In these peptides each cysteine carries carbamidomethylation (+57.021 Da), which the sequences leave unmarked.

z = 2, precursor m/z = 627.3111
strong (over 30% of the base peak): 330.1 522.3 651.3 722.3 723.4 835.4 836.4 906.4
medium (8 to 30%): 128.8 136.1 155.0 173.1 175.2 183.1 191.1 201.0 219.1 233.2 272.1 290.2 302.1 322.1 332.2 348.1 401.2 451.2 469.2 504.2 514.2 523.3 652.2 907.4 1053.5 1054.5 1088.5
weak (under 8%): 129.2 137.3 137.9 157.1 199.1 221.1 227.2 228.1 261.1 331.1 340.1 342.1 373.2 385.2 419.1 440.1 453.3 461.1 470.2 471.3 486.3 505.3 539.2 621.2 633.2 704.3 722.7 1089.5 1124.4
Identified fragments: 175.2 [y1 +R] | 322.1 [y2 +F] | 451.2 [y3 +E] | 522.3 [y4 +A] | 651.3 [y5 +E] | 722.3 [y6 +A] | 835.4 [y7 +L] | 906.4 [y8 +A] | 1053.5 [y9 +F] | 1124.4 [y10 +A] | 201.0 [b2 +EA] | 348.1 [b3 +F] | 419.1 [b4 +A] | 157.1 [y1-H2O] | 633.2 [y5-H2O] | 183.1 [b2-H2O] | 330.1 [b3-H2O] | 401.2 [b4-H2O] | 514.2 [b5-H2O] | 173.1 [a2] | 504.2 [y4-H2O or a5] | 523.3 [y4 13C] | 652.2 [y5 13C] | 836.4 [y7 13C] | 907.4 [y8 13C] | 1054.5 [y9 13C]
Rank 1: EAFALAEAEFR (very strong)
Mods: none; Elemental formula: C57H84N14O18; Organism: Trichodesmium erythraeum

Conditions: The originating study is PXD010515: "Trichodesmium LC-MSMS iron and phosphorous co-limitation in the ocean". Source organism: Trichodesmium erythraeum IMS101. Recorded for this sample: strain: IMS101. Protease for the digest: trypsin. Instrument used: Orbitrap Fusion. Fragment masses are of low resolution, good to about 0.5 m/z.